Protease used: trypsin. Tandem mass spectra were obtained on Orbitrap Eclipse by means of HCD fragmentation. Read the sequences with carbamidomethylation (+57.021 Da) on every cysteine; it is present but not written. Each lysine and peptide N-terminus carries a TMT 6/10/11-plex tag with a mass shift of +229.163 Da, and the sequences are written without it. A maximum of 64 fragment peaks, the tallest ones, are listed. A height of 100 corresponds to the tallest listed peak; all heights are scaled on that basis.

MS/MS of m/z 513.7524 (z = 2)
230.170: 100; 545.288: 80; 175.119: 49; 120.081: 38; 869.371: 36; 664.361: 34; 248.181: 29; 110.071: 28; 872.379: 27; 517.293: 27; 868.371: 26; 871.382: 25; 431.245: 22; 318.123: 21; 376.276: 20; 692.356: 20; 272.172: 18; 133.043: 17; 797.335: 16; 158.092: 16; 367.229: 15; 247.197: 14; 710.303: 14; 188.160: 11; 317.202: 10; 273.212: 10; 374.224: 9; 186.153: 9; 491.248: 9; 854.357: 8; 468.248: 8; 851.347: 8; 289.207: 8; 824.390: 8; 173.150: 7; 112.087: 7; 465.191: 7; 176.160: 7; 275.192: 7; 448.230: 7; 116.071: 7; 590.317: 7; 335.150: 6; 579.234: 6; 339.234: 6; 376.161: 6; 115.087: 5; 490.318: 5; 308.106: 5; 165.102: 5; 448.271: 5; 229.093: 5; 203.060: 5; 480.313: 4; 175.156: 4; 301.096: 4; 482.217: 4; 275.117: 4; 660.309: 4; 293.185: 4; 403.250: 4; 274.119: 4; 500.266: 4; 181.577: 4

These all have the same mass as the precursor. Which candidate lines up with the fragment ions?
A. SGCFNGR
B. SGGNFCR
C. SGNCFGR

B: SGGNFCR.

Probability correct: 99%
Peak labels: 112.09 = Imm-R-NH3, 120.08 = Imm-F, 133.04 = Imm-C(cam), 158.09 = y1-NH3, 175.12 = y1, 229.09 = int(GGN), 230.17 = whole tag, 289.21 = a1, 317.20 = b1, 318.12 = y2-NH3, 335.15 = y2, 374.22 = b2, 376.16 = int(GGNF), 403.25 = a3, 431.25 = b3, 465.19 = y3-NH3, 482.22 = y3, 517.29 = a4, 545.29 = b4, 579.23 = y4-NH3, 664.36 = a5, 692.36 = b5, 710.30 = y6